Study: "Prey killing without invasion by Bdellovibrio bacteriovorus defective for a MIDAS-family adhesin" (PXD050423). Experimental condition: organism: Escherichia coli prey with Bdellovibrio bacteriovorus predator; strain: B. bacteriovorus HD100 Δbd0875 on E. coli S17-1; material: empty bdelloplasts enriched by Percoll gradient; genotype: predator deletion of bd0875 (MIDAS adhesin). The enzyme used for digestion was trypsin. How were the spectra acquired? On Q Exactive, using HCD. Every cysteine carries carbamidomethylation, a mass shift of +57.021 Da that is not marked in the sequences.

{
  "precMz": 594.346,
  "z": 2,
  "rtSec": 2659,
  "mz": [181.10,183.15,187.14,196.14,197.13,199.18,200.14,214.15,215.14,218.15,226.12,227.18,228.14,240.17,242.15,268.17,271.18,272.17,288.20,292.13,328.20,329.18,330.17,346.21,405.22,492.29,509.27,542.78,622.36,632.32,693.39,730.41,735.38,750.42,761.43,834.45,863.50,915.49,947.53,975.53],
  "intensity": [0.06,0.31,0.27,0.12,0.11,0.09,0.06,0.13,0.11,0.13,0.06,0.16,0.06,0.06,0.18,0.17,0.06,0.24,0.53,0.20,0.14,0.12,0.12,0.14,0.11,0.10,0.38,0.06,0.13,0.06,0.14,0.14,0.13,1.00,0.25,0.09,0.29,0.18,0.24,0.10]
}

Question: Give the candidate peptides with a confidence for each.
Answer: GLGPIGAIYQAK - 99%

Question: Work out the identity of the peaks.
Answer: a3 (200.14), y2 (218.15), b3 (228.14), int. IGA (242.15), int. LGP (268.17), y3-H2O (328.20), y3-NH3 (329.18), y3 (346.21), int. IYQ (405.22), y4 (509.27), y5 (622.36), y6 (693.39), y7 (750.42), y8 (863.50)

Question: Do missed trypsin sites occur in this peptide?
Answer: None present.

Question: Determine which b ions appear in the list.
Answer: b3.

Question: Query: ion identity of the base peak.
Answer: The peak at m/z 750.42 is assigned to y7, which represents the last 7 residues (GAIYQAK), charge 1+.

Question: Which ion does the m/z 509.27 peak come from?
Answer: m/z 509.27 represents y4, namely the last 4 residues (YQAK), charge 1+.